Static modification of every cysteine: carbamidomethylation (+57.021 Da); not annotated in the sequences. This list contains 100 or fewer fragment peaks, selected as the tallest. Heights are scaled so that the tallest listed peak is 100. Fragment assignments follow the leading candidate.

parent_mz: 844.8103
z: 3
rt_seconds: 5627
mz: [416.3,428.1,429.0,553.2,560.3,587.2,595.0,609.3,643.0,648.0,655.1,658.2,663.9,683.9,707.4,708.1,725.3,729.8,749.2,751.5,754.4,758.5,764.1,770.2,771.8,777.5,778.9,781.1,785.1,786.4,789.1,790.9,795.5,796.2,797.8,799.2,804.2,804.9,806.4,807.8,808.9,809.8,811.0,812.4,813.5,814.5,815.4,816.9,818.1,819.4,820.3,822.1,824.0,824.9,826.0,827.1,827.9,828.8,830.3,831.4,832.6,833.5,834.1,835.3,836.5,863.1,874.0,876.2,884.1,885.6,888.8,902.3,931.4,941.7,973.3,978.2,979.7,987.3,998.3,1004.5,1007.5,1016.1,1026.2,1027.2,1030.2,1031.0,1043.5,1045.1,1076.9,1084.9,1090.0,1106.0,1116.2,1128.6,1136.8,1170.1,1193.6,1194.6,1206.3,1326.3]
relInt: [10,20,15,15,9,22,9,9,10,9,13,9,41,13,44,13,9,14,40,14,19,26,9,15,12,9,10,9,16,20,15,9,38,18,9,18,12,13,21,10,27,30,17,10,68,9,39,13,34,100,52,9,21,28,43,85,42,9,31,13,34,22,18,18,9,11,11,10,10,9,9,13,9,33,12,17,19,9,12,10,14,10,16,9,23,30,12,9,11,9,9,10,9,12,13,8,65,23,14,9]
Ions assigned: 663.9 is y12^2+ | 764.1 is y14^2+ | 1030.2 is b20^2+ | 1193.6 is b23^2+
Top candidate: SPLLLPAQDAVTPLSELEAIDLVK
How sure: less likely, 25%
Alternatives: none found
Precursor neutral mass: 2531.409 Da

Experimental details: The protease used was trypsin. Fragmented using CID. Expect fragment mass errors of up to 0.5 m/z.